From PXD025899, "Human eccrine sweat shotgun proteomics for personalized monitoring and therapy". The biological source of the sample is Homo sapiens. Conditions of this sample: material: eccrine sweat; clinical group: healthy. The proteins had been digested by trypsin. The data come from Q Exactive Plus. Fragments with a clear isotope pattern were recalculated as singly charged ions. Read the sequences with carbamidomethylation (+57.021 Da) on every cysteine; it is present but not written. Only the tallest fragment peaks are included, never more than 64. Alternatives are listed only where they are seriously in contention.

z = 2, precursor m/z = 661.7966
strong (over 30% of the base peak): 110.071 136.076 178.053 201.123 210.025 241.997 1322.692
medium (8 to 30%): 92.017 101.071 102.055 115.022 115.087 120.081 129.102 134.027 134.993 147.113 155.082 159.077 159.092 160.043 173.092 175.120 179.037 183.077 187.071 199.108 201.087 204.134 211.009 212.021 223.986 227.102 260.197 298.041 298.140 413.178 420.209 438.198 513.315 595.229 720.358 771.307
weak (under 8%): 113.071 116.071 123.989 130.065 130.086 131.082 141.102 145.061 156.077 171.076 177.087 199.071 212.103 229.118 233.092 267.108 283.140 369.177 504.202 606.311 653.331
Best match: EAESWNSVSEGK (fairly high, 90%)
Mods: none | Formula: C55H83N15O23 | Theoretical neutral mass: 1321.5786 Da | Precursor error: +0.0 ppm | Share of listed intensity explained: 16%
Interpreted peaks:
  102.055 a1
  129.102 y1-H2O
  130.086 y1-NH3
  147.113 y1
  159.092 Imm-W
  173.092 a2
  183.077 b2-H2O
  201.087 b2
  204.134 y2
  420.209 y4
  606.311 y6
  720.358 y7